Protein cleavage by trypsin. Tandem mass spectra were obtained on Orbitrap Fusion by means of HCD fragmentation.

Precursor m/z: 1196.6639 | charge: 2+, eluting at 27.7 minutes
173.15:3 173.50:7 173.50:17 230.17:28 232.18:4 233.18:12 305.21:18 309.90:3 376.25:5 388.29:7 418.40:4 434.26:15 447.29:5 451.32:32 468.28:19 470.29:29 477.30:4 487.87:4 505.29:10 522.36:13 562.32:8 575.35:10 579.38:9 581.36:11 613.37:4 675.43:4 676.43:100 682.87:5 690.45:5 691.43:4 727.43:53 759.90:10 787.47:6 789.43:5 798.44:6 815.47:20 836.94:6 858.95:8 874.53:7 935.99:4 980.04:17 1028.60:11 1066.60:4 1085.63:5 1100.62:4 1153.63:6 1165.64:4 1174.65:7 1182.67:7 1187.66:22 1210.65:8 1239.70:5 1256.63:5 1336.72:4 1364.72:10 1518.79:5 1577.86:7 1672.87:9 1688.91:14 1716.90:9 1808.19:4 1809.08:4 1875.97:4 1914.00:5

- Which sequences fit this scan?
  #1 [TMTpro]-EAGPRPPGSGPGPGPTPGAK[TMTpro] [0.99]

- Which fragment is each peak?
  451.32 -> y1 | 522.36 -> y2 | 579.38 -> y3 | 676.43 -> y4 | 874.53 -> y6 | 1028.60 -> y8 | 1085.63 -> y9 | 1239.70 -> y11 | 1577.86 -> y15 | 789.43 -> y15++ | 980.04 -> y19++ | 434.26 -> b1 | 505.29 -> b2 | 562.32 -> b3 | 815.47 -> b5 | 1066.60 -> b8 | 1153.63 -> b9 | 1210.65 -> b10 | 1364.72 -> b12 | 682.87 -> b12++ | 1518.79 -> b14 | 759.90 -> b14++ | 1716.90 -> b16 | 858.95 -> b16++ | 935.99 -> b18++ | 1165.64 -> y10-NH3 | 798.44 -> b5-NH3 | 477.30 -> a2 | 787.47 -> a5 | 1336.72 -> a12 | 1688.91 -> a16 | 1187.66 -> parent-H2O++ | 305.21 -> tag ion

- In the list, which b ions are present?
  b1, b2, b3, b5, b8, b9, b10, b12, b14, b16 and b18.

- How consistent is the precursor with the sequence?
  Against the calculated m/z of 1196.6651, the error is -1.0 ppm.